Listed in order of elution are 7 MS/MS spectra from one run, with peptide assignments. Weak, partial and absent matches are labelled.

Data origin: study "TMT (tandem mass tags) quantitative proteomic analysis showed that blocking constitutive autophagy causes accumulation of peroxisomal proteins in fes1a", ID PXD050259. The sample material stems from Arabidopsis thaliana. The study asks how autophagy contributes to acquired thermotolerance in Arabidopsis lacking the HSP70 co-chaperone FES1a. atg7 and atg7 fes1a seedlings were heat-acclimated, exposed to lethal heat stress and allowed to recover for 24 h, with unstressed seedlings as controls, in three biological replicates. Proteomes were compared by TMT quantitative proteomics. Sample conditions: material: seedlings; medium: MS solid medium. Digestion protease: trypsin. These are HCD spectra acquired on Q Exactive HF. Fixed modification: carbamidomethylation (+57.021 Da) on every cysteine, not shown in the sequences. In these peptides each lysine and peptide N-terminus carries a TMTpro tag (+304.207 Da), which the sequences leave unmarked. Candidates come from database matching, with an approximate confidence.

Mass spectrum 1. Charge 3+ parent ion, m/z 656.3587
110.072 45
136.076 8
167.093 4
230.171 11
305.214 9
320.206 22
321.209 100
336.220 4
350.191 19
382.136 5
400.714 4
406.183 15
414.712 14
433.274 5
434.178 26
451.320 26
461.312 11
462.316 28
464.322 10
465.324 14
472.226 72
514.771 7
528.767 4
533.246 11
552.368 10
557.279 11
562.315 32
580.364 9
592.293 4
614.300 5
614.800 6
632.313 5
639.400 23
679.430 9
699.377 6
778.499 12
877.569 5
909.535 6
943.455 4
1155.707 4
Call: GAEHEDIGNVSTK isolated at M+2
Conf.: 0.99
Alternative assignments: none found
Monoisotopic mass: 1964.0460 Da
Explained intensity: 51%
Marked peaks:
110.072 45 imm. H
136.076 8 unknown
167.093 4 unknown
230.171 11 unknown
305.214 9 intact tag
320.206 22 y3^2
321.209 100 unknown
336.220 4 unknown
350.191 19 b4^2
382.136 5 int. HED
400.714 4 unknown
406.183 15 unknown
414.712 14 b5^2
433.274 5 b2
434.178 26 unknown
451.320 26 y1
461.312 11 unknown
462.316 28 unknown
464.322 10 unknown
465.324 14 unknown
472.226 72 b6^2
514.771 7 unknown
528.767 4 b7^2
533.246 11 unknown
552.368 10 y2
557.279 11 b8^2
562.315 32 b3
580.364 9 unknown
592.293 4 unknown
614.300 5 b9^2
614.800 6 b9^2 isotope
632.313 5 unknown
639.400 23 y3
679.430 9 unknown
699.377 6 b4
778.499 12 unknown
877.569 5 unknown
909.535 6 y6
943.455 4 unknown
1155.707 4 unknown

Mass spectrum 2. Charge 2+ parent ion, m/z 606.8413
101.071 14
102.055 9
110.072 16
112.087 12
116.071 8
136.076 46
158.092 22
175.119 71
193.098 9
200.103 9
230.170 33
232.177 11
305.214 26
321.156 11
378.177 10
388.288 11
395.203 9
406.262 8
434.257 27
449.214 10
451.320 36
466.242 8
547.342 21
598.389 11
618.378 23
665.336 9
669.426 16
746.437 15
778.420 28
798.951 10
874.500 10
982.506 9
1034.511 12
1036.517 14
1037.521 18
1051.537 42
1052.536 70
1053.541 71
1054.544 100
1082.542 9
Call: ELAQAGYR isolated at M+1
Conf.: 0.99
Alternative assignments: none found
Monoisotopic mass: 1210.6631 Da
Explained intensity: 43%
Marked peaks:
101.071 14 imm. Q
102.055 9 imm. E
110.072 16 unknown
112.087 12 imm. R-17
116.071 8 unknown
136.076 46 imm. Y
158.092 22 y1-17
175.119 71 y1
193.098 9 unknown
200.103 9 unknown
230.170 33 unknown
232.177 11 unknown
305.214 26 intact tag
321.156 11 y2-17
378.177 10 y3-17
388.288 11 unknown
395.203 9 y3
406.262 8 a1
434.257 27 b1
449.214 10 y4-17
451.320 36 unknown
466.242 8 y4
547.342 21 b2
598.389 11 unknown
618.378 23 b3
665.336 9 y6
669.426 16 unknown
746.437 15 b4
778.420 28 y7
798.951 10 unknown
874.500 10 b6
982.506 9 unknown
1034.511 12 unknown
1036.517 14 unknown
1037.521 18 unknown
1051.537 42 unknown
1052.536 70 unknown
1053.541 71 unknown
1054.544 100 unknown
1082.542 9 unknown

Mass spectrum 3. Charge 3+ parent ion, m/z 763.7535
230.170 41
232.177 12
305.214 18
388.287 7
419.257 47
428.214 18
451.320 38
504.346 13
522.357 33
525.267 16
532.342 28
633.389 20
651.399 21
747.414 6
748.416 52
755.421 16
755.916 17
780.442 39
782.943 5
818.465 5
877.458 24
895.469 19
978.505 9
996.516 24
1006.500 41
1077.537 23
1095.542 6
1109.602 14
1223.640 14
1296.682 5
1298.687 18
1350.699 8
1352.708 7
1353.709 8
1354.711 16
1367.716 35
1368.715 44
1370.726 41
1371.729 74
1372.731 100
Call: EVQKVDEQAQPPPSQ isolated at M+1
Conf.: 0.80
Alternative assignments: GRDVGLNQISM(+15.99)FEAK [0.05]; other [0.15]
Marked peaks, assuming the first:
230.170 41 unknown
232.177 12 unknown
305.214 18 intact tag
388.287 7 unknown
419.257 47 unknown
428.214 18 y4
451.320 38 unknown
504.346 13 unknown
522.357 33 unknown
525.267 16 y5
532.342 28 unknown
633.389 20 a3
651.399 21 unknown
747.414 6 unknown
748.416 52 unknown
755.421 16 unknown
755.916 17 unknown
780.442 39 unknown
782.943 5 b8^2
818.465 5 b9^2
877.458 24 unknown
895.469 19 unknown
978.505 9 unknown
996.516 24 unknown
1006.500 41 unknown
1077.537 23 unknown
1095.542 6 unknown
1109.602 14 unknown
1223.640 14 unknown
1296.682 5 unknown
1298.687 18 unknown
1350.699 8 unknown
1352.708 7 unknown
1353.709 8 unknown
1354.711 16 unknown
1367.716 35 unknown
1368.715 44 unknown
1370.726 41 unknown
1371.729 74 unknown
1372.731 100 unknown

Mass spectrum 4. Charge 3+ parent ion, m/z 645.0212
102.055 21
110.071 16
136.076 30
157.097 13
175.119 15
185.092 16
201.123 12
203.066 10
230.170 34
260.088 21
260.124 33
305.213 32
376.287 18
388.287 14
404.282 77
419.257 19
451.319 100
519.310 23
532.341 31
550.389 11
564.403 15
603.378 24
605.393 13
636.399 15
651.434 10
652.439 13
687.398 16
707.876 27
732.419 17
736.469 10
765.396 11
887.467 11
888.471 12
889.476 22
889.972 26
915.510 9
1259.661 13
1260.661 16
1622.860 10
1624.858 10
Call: VN(+0.98)GYSEIEREK
Conf.: 0.45
Alternative assignments: other [0.55]
Marked peaks:
102.055 21 imm. E
110.071 16 unknown
136.076 30 imm. Y
157.097 13 unknown
175.119 15 unknown
185.092 16 unknown
201.123 12 unknown
203.066 10 unknown
230.170 34 unknown
260.088 21 unknown
260.124 33 unknown
305.213 32 intact tag
376.287 18 a1
388.287 14 unknown
404.282 77 b1
419.257 19 unknown
451.319 100 y1
519.310 23 b2
532.341 31 unknown
550.389 11 unknown
564.403 15 unknown
603.378 24 unknown
605.393 13 unknown
636.399 15 unknown
651.434 10 unknown
652.439 13 unknown
687.398 16 unknown
707.876 27 y9^2
732.419 17 unknown
736.469 10 y3
765.396 11 y10^2
887.467 11 unknown
888.471 12 unknown
889.476 22 unknown
889.972 26 unknown
915.510 9 unknown
1259.661 13 unknown
1260.661 16 unknown
1622.860 10 unknown
1624.858 10 unknown

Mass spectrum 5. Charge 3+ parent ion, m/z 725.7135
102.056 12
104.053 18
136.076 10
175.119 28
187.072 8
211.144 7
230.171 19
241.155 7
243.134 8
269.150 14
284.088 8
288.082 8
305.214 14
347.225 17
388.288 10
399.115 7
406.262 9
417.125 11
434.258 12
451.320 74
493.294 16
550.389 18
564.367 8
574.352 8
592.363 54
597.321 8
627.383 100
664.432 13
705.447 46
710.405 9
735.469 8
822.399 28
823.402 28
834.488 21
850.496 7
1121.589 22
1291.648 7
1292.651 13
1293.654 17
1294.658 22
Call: TSVLEGDDMADANVK isolated at M+2
Conf.: 0.99
Alternative assignments: none found
Monoisotopic mass: 2172.1229 Da
Explained intensity: 46%
Organism: Arabidopsis thaliana
Marked peaks:
102.056 12 imm. E
104.053 18 imm. M
136.076 10 unknown
175.119 28 unknown
187.072 8 unknown
211.144 7 unknown
230.171 19 unknown
241.155 7 unknown
243.134 8 unknown
269.150 14 unknown
284.088 8 unknown
288.082 8 int. GDD
305.214 14 intact tag
347.225 17 unknown
388.288 10 unknown
399.115 7 unknown
406.262 9 b1
417.125 11 int. EGDD
434.258 12 unknown
451.320 74 y1
493.294 16 b2
550.389 18 y2
564.367 8 a3
574.352 8 b3-18
592.363 54 b3
597.321 8 unknown
627.383 100 unknown
664.432 13 y3
705.447 46 b4
710.405 9 unknown
735.469 8 y4
822.399 28 unknown
823.402 28 unknown
834.488 21 b5
850.496 7 y5
1121.589 22 unknown
1291.648 7 unknown
1292.651 13 unknown
1293.654 17 unknown
1294.658 22 unknown

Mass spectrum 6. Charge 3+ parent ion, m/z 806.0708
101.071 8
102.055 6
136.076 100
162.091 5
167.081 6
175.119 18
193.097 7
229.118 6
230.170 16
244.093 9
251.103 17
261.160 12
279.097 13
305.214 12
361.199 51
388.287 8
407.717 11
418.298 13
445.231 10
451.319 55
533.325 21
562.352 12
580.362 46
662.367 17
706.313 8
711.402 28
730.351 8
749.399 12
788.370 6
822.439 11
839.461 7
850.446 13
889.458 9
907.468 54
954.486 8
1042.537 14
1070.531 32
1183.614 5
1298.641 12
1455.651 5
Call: LDESTGYIDYDQMEK isolated at M+1
Conf.: 0.99
Alternative assignments: none found
Monoisotopic mass: 2414.1809 Da
Explained intensity: 76%
Marked peaks:
101.071 8 imm. Q
102.055 6 imm. E
136.076 100 imm. Y
162.091 5 unknown
167.081 6 unknown
175.119 18 unknown
193.097 7 unknown
229.118 6 int. ID
230.170 16 unknown
244.093 9 int. DQ
251.103 17 int. DY-28
261.160 12 unknown
279.097 13 int. DY
305.214 12 intact tag
361.199 51 unknown
388.287 8 unknown
407.717 11 unknown
418.298 13 b1
445.231 10 unknown
451.319 55 y1
533.325 21 b2
562.352 12 y2-18
580.362 46 y2
662.367 17 b3
706.313 8 unknown
711.402 28 y3
730.351 8 unknown
749.399 12 b4
788.370 6 unknown
822.439 11 y4-17
839.461 7 y4
850.446 13 b5
889.458 9 b6-18
907.468 54 b6
954.486 8 y5
1042.537 14 a7
1070.531 32 b7
1183.614 5 b8
1298.641 12 b9
1455.651 5 unknown

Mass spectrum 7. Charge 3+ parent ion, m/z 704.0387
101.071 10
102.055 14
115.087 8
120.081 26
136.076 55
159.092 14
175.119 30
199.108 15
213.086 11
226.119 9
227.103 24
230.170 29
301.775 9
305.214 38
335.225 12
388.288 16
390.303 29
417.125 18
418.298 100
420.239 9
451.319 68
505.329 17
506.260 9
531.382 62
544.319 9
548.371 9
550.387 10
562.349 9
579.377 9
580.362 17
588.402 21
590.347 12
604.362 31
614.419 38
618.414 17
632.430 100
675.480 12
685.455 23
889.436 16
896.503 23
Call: LSIYDPQ(+0.98)VTEDQIQR
Conf.: 0.55
Alternative assignments: LSIYDPQVTEDQIQR isolated at M+1 [0.35]
Marked peaks, assuming the first:
101.071 10 imm. Q
102.055 14 imm. E
115.087 8 unknown
120.081 26 unknown
136.076 55 imm. Y
159.092 14 unknown
175.119 30 y1
199.108 15 unknown
213.086 11 unknown
226.119 9 unknown
227.103 24 unknown
230.170 29 unknown
301.775 9 unknown
305.214 38 intact tag
335.225 12 unknown
388.288 16 unknown
390.303 29 a1
417.125 18 unknown
418.298 100 b1
420.239 9 unknown
451.319 68 unknown
505.329 17 b2
506.260 9 unknown
531.382 62 unknown
544.319 9 y4
548.371 9 unknown
550.387 10 unknown
562.349 9 unknown
579.377 9 unknown
580.362 17 unknown
588.402 21 unknown
590.347 12 unknown
604.362 31 unknown
614.419 38 unknown
618.414 17 b3
632.430 100 unknown
675.480 12 unknown
685.455 23 unknown
889.436 16 y7
896.503 23 b5